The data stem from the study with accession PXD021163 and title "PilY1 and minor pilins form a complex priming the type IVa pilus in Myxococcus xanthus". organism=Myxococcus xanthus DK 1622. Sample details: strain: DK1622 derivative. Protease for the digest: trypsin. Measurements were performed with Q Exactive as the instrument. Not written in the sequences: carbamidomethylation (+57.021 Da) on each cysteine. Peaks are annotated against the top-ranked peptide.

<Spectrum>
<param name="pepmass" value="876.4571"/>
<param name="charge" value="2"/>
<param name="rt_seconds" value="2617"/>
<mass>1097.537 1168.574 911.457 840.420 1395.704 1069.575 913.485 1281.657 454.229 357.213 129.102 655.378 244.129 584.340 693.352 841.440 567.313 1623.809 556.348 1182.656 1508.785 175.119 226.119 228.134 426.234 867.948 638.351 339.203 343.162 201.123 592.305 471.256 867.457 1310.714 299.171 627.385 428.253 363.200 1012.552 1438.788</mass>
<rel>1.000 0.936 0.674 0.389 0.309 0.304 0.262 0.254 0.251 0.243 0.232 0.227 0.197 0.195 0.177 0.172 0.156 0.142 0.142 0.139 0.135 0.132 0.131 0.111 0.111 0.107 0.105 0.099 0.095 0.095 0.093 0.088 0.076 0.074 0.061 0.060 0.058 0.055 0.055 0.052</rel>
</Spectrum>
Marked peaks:
175.119 → y1
363.200 → y3
592.305 → y5
693.352 → y6
840.420 → y7
911.457 → y8
1097.537 → y9
1168.574 → y10
1281.657 → y11
1395.704 → y12
1508.785 → y13
1623.809 → y14
244.129 → b2
357.213 → b3
471.256 → b4
584.340 → b5
655.378 → b6
226.119 → b2-H2O
339.203 → b3-H2O
454.229 → b4-NH3
567.313 → b5-NH3
638.351 → b6-NH3
556.348 → a5
627.385 → a6
867.457 → parent-H2O^2
867.948 → parent-NH3^2
228.134 → internal IN
299.171 → internal NLA
343.162 → internal DIN
Matches:
#1 KDINLAWAFTTQSTR	very strong, 99%
Modifications: none; Molecular formula: C78H122N22O24; Calculated monoisotopic mass: 1750.9002 Da; Precursor mass error: -0.3 ppm; Explained intensity: 81%; Bonds covered: 12 of 14; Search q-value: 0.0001; From protein: Lipoprotein (MXAN_7039, Q1CWS1); Measured neutral mass: 1750.900 Da; Residues whose order the peaks leave open: T11-Q12, S13-T14